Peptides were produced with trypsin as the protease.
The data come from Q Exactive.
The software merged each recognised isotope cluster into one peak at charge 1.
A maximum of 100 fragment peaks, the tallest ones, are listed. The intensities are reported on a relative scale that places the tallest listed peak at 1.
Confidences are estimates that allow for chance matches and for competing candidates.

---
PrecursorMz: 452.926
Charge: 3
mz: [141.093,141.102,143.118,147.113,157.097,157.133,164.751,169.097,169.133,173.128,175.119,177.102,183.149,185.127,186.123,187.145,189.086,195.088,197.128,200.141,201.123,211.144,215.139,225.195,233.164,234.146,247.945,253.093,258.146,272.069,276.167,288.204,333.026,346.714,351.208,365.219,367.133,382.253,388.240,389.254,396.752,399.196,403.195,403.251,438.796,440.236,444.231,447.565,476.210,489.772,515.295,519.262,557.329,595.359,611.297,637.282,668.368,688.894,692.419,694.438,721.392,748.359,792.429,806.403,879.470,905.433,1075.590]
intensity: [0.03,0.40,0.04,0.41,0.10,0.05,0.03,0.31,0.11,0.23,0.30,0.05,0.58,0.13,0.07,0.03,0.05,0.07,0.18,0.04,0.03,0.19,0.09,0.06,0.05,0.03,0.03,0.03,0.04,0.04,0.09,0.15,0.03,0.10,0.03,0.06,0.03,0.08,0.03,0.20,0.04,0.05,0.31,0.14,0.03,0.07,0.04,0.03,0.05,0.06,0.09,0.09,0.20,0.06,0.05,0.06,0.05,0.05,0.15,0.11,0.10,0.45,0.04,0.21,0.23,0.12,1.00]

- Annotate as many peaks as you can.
  147.11 is y1+ +K, 557.33 is y5+, 879.47 is y8+ +GHQ, 440.24 is y8++, 489.77 is y9++ +V, 1075.59 is y10+ +P, 169.10 is b2+ +AP, 258.15 is y2-H2O+, 668.37 is y6-NH3+, 141.10 is a2+

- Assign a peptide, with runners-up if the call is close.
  {"APLPVGHQPLAEK": "very strong, 99%"}

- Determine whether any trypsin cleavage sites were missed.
  Missed cleavages: none.